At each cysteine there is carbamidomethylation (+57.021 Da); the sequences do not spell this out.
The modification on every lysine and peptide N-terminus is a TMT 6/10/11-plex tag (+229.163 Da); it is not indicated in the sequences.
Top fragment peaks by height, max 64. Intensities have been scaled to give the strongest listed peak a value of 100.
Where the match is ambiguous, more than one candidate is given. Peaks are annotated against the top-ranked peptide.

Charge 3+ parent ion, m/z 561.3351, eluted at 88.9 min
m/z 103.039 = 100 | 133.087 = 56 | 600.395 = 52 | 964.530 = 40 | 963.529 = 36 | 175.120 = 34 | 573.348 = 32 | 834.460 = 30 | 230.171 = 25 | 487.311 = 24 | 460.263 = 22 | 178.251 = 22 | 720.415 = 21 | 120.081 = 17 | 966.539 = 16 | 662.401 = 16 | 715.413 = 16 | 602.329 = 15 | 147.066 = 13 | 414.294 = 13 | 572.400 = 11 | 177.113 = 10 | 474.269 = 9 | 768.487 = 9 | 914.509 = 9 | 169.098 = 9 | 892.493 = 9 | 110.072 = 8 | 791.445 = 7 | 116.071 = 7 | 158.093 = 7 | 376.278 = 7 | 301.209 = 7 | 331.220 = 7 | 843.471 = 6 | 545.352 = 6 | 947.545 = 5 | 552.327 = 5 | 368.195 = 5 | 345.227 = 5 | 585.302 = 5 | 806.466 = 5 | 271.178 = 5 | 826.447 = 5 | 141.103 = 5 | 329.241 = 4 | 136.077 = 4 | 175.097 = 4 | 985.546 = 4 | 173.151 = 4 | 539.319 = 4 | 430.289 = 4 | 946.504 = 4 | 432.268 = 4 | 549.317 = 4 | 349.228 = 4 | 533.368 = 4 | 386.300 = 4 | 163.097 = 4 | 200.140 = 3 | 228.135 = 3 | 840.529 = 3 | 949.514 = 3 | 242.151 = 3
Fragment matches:
175.120: y1 +R
345.227: y3 +VA
474.269: y4 +E
602.329: y5 +Q
715.413: y6 +I
843.471: y7 +Q
914.509: y8 +A
985.546: y9 +A
329.241: b1 +V
430.289: b2 +T
487.311: b3 +G
600.395: b4 +L
768.487: b6 +PA
158.093: y1-NH3
585.302: y5-NH3
826.447: y7-NH3
572.400: a4
368.195: internal PAAQ
230.171: whole tag
Peptide candidates:
* VTGLPAAQIQEVAR, probability 0.99
Monoisotopic mass: 1680.9726 Da
Error: +6.5 ppm
Bonds covered: 12 of 13
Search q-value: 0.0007
Residues the ladder does not order: V12-A13

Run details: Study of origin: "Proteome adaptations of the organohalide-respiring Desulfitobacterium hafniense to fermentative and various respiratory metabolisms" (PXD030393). The material is from Desulfitobacterium hafniense DCB-2. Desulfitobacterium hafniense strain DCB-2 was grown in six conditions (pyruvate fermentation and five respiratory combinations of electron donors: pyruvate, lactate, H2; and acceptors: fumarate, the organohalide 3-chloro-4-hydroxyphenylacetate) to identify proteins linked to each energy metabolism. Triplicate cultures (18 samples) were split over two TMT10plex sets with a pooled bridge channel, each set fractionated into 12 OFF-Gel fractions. Conditions of this sample: strain: DCB-2; material: cells; extract: OFF-Gel peptide fraction; fraction: 08. Protein digestion was performed with trypsin. For these measurements the instrument was Orbitrap Fusion Lumos and fragmentation was done by HCD.